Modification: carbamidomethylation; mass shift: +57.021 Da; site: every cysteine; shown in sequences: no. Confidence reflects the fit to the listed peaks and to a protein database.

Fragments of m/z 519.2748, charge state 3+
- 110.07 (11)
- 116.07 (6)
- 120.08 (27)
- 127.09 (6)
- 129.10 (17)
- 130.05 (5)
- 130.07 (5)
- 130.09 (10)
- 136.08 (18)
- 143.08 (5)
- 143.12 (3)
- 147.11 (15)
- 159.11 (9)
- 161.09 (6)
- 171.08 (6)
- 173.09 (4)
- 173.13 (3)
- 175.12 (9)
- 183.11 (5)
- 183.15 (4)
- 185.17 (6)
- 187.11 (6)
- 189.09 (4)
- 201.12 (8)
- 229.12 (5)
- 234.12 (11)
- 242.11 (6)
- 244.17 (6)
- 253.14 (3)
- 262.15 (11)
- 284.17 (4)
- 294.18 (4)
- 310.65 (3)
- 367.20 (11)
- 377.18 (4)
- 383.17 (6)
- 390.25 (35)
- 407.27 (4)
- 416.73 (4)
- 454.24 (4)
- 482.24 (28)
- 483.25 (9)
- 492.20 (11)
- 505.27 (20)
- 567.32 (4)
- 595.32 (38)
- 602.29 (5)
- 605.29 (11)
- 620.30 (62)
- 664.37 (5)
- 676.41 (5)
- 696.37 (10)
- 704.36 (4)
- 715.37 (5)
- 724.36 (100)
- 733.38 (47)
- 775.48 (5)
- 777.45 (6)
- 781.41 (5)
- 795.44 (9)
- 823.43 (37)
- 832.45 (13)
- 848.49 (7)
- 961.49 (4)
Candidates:
1) (pyro)-QRDVLEVLDDSRK | confident, 99%
Modifications: cyclisation to pyroglutamate on the N-terminus
Formula: C65H110N20O24
Theoretical neutral mass: 1554.8002 Da
Precursor error: +1.5 ppm
Intensity explained: 66%
Cleavages seen: 9 of 12
Precursor neutral mass: 1554.803 Da
Peak identities:
- 110.07 (11) ?
- 116.07 (6) ?
- 120.08 (27) ?
- 127.09 (6) ?
- 129.10 (17) y1-H2O
- 130.05 (5) ?
- 130.07 (5) ?
- 130.09 (10) y1-NH3
- 136.08 (18) ?
- 143.08 (5) ?
- 143.12 (3) ?
- 147.11 (15) y1
- 159.11 (9) ?
- 161.09 (6) ?
- 171.08 (6) ?
- 173.09 (4) ?
- 173.13 (3) ?
- 175.12 (9) ?
- 183.11 (5) ?
- 183.15 (4) ?
- 185.17 (6) ?
- 187.11 (6) ?
- 189.09 (4) ?
- 201.12 (8) EV-CO internal
- 229.12 (5) EV internal
- 234.12 (11) ?
- 242.11 (6) ?
- 244.17 (6) ?
- 253.14 (3) y4++
- 262.15 (11) ?
- 284.17 (4) ?
- 294.18 (4) ?
- 310.65 (3) y5++
- 367.20 (11) y6++
- 377.18 (4) ?
- 383.17 (6) b3
- 390.25 (35) y3
- 407.27 (4) ?
- 416.73 (4) y7++
- 454.24 (4) a4
- 482.24 (28) b4
- 483.25 (9) ?
- 492.20 (11) ?
- 505.27 (20) y4
- 567.32 (4) a5
- 595.32 (38) b5
- 602.29 (5) y5-H2O
- 605.29 (11) ?
- 620.30 (62) y5
- 664.37 (5) ?
- 676.41 (5) ?
- 696.37 (10) a6
- 704.36 (4) ?
- 715.37 (5) y6-H2O
- 724.36 (100) b6
- 733.38 (47) y6
- 775.48 (5) ?
- 777.45 (6) ?
- 781.41 (5) ?
- 795.44 (9) a7
- 823.43 (37) b7
- 832.45 (13) y7
- 848.49 (7) ?
- 961.49 (4) y8

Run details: Material from Homo sapiens was analysed. The sample: material: high-grade serous ovarian tumour tissue; clinical group: high-grade serous ovarian cancer. Protease for the digest: trypsin. Acquired with HCD fragmentation.